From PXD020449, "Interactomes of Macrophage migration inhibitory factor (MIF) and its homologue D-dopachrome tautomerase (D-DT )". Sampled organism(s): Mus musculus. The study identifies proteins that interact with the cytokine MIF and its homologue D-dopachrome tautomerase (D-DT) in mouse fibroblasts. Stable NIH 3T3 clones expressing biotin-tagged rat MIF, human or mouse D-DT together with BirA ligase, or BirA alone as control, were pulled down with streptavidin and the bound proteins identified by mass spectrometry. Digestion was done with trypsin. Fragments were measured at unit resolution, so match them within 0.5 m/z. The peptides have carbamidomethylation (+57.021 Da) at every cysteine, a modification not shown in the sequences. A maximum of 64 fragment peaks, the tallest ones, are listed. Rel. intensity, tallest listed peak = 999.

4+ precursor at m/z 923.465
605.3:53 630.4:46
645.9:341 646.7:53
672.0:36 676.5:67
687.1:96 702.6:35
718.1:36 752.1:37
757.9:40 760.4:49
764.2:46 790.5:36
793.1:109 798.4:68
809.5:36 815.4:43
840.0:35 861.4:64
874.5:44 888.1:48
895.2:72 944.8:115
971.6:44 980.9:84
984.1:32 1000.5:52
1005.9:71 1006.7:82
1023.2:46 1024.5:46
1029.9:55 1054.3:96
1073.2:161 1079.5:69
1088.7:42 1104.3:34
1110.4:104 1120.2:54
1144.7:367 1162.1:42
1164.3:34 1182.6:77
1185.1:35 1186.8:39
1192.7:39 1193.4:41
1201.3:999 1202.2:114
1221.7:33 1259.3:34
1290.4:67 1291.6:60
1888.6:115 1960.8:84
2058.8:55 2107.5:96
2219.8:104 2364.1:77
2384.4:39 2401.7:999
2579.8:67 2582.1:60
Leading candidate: M(ox)LAEDELRDAVLLVFANKQDLPNAM(ox)NAAEITDK
Conf.: 0.99
Formula: C158H260N42O55S2; Monoisotopic mass: 3689.8281 Da; Neutral mass: 3689.831 Da; Order not fixed by the main ion series: M1-L12, L13-V14, Q19-D20, A24-M25, N26-A27, E29-I30, T31-K33
Ions assigned:
605.3:53(y5) 630.4:46(?)
645.9:341(y12++) 646.7:53(?)
672.0:36(?) 676.5:67(y6)
687.1:96(b12++) 702.6:35(y13++)
718.1:36(?) 752.1:37(?)
757.9:40(?) 760.4:49(?)
764.2:46(?) 790.5:36(?)
793.1:109(b14++) 798.4:68(?)
809.5:36(?) 815.4:43(?)
840.0:35(?) 861.4:64(y8)
874.5:44(?) 888.1:48(y16++)
895.2:72(?) 944.8:115(y17++)
971.6:44(y18-H2O++) 980.9:84(y18++)
984.1:32(?) 1000.5:52(?)
1005.9:71(?) 1006.7:82(?)
1023.2:46(b18++) 1024.5:46(?)
1029.9:55(?) 1054.3:96(y19++)
1073.2:161(?) 1079.5:69(y10)
1088.7:42(?) 1104.3:34(?)
1110.4:104(b30+++) 1120.2:54(?)
1144.7:367(b20++) 1162.1:42(?)
1164.3:34(?) 1182.6:77(?)
1185.1:35(?) 1186.8:39(?)
1192.7:39(?) 1193.4:41(y11)
1201.3:999(b21++) 1202.2:114(?)
1221.7:33(?) 1259.3:34(?)
1290.4:67(y12) 1291.6:60(y12 iso1)
1888.6:115(y17) 1960.8:84(?)
2058.8:55(?) 2107.5:96(?)
2219.8:104(?) 2364.1:77(?)
2384.4:39(?) 2401.7:999(?)
2579.8:67(?) 2582.1:60(?)